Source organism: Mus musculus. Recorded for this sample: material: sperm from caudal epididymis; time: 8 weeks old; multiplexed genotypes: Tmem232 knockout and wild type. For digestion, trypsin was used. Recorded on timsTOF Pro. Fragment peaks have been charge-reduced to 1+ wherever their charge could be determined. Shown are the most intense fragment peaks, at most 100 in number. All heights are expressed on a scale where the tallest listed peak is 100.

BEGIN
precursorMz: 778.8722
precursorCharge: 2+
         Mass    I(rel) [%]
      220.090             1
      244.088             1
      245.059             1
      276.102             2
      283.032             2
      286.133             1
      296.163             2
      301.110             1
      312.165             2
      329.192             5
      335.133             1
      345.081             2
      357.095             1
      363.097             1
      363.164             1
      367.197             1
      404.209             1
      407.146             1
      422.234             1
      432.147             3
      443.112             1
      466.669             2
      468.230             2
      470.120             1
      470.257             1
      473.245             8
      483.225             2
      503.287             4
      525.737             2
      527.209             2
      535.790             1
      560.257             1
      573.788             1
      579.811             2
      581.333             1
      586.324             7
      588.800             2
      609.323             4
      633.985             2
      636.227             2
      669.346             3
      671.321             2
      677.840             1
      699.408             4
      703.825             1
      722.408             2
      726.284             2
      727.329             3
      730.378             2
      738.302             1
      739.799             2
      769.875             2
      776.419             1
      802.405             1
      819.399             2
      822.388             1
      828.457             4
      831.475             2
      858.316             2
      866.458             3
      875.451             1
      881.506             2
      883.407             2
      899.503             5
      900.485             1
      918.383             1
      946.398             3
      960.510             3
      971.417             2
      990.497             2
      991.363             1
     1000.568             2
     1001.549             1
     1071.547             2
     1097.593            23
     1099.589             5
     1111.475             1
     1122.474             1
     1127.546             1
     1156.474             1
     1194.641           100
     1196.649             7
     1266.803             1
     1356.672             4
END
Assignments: {"329.192": "y3", "473.245": "y5", "586.324": "y6", "699.408": "y7", "828.457": "y8", "899.503": "y9", "1097.593": "y11", "1194.641": "y12", "677.840": "y13^2+", "363.097": "b3", "858.316": "b8", "971.417": "b9", "312.165": "y3-NH3", "345.081": "b3-H2O", "769.875": "precursor-H2O^2+", "367.197": "int PPTA", "609.323": "int PPTAEL"}
Ranked matches:
1. N[Deamidated]SC[Carbamidomethyl]PPTAELLGSPGR (prob. 95%)
PTMs: deamidation on N1 and carbamidomethylation on C3; Monoisotopic mass: 1555.7301 Da; Precursor error: -0.1 ppm; Source protein: Glutathione peroxidase 3 (Gpx3, P46412); Organism: Mus musculus; Order taken from the database: N1-S2, P5-T6, G11-S12, P13-R15